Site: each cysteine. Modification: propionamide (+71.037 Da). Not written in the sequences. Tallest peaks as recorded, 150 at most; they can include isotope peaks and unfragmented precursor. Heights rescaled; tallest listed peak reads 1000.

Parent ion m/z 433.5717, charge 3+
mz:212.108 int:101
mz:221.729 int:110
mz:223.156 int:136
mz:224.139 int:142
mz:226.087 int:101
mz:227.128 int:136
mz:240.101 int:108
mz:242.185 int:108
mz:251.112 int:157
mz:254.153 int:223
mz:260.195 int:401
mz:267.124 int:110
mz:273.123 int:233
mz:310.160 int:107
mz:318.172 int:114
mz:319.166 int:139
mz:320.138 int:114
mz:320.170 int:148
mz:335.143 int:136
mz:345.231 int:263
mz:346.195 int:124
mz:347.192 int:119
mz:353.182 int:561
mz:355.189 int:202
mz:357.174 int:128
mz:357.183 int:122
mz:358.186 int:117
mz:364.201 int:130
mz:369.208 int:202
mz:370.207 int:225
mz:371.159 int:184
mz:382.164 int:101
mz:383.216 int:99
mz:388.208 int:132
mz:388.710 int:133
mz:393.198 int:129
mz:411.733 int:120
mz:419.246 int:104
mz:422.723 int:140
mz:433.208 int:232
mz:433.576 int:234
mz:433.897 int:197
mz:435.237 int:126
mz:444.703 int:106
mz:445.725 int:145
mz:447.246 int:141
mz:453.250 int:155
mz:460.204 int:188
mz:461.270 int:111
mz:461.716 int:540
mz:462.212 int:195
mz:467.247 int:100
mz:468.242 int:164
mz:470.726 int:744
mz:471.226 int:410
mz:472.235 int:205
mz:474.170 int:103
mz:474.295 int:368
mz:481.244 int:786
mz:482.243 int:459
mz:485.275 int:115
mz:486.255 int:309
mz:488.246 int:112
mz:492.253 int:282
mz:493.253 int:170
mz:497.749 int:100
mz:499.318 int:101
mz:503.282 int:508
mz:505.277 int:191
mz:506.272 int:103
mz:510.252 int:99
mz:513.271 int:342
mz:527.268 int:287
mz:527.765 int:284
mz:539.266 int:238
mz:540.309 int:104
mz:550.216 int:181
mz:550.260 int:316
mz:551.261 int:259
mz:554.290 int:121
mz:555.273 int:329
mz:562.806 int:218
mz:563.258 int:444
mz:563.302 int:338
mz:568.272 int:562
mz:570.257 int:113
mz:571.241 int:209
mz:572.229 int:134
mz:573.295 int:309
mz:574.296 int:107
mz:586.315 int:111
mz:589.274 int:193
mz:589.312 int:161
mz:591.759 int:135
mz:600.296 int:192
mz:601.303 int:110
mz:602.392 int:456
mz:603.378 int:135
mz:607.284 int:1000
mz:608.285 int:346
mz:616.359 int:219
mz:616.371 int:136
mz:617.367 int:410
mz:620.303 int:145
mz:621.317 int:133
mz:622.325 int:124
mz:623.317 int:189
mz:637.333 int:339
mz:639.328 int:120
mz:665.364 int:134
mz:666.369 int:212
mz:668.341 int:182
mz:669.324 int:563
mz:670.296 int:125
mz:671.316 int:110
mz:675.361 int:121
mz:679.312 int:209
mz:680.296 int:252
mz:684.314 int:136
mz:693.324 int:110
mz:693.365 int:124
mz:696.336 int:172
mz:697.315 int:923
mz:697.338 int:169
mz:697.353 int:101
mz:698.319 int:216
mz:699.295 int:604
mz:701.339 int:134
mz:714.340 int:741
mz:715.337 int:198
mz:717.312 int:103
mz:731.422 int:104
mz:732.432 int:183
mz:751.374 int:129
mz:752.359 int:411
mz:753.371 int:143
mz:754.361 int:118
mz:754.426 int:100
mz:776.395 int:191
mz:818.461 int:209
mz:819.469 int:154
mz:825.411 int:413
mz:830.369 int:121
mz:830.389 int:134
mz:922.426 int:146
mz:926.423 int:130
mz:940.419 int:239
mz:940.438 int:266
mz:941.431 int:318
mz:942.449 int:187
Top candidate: QLE[Dehydrated]QSEKDLVK
Certainty: 0.75
Alternative assignments: QLEQS[Dehydrated]EKDLVK 0.05; another sequence or form 0.20
Explained peaks (first sequence): {"224.139": "b2-H2O", "353.182": "b3", "453.250": "a4", "460.204": "int SEKD", "461.716": "b8-H2O 2+", "470.726": "b8 2+", "471.226": "b8 2+ isotope", "474.295": "y4", "481.244": "b4", "482.243": "b4 isotope", "486.255": "int EKDL", "527.268": "b9 2+", "527.765": "b9 2+ isotope", "550.260": "b5-H2O", "568.272": "b5", "602.392": "y5", "669.324": "a6", "679.312": "b6-H2O", "680.296": "b6-NH3", "697.315": "b6", "698.319": "b6 isotope", "731.422": "y6", "818.461": "y7", "819.469": "y7 isotope", "825.411": "b7", "922.426": "b8-H2O", "940.438": "b8"}

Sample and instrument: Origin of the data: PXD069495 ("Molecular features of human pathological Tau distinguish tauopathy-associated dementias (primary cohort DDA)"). Material from Homo sapiens was analysed. Experimental condition: material: cerebral cortex; clinical group: chronic traumatic encephalopathy; extract: sarkosyl-insoluble fraction. Digested with trypsin. Data acquired on timsTOF Pro.